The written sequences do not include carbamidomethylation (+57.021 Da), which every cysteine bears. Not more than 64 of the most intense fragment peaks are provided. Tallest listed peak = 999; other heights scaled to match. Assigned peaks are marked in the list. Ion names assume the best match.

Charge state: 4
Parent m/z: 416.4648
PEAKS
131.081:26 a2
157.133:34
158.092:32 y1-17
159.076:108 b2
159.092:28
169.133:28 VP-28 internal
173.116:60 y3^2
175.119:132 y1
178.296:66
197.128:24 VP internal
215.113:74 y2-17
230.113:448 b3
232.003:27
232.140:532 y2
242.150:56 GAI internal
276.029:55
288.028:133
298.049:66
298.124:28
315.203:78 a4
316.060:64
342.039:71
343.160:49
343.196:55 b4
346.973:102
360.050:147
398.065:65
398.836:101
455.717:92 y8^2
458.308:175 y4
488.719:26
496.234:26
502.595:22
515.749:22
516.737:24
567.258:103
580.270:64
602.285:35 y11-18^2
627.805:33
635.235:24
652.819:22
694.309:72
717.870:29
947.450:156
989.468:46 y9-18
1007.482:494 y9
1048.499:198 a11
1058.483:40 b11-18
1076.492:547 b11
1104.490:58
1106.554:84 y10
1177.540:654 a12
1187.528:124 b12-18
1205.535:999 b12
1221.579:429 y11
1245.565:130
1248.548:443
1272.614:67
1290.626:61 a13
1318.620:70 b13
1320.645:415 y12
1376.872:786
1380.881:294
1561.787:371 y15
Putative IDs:
  TGAIVDVPVGEELLGR, carrying a calcium ion in place of two protons (+37.947 Da) at an undetermined site, 0.90
Protein match: ATP synthase F(1) complex subunit alpha, mitochondrial (ATP5F1A, P25705)

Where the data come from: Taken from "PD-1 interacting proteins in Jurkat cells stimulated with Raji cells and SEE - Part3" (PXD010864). The sample is from Homo sapiens. Experimental condition: strain: Jurkat T cells with Raji B cells; material: cell lysate; extract: Strep-Tactin affinity purification of PD-1 complexes. Digestion enzyme: trypsin. Acquired on Orbitrap Fusion Lumos. Peaks come from MaxQuant's processed lists, in which most multiply charged fragments are given as 1+.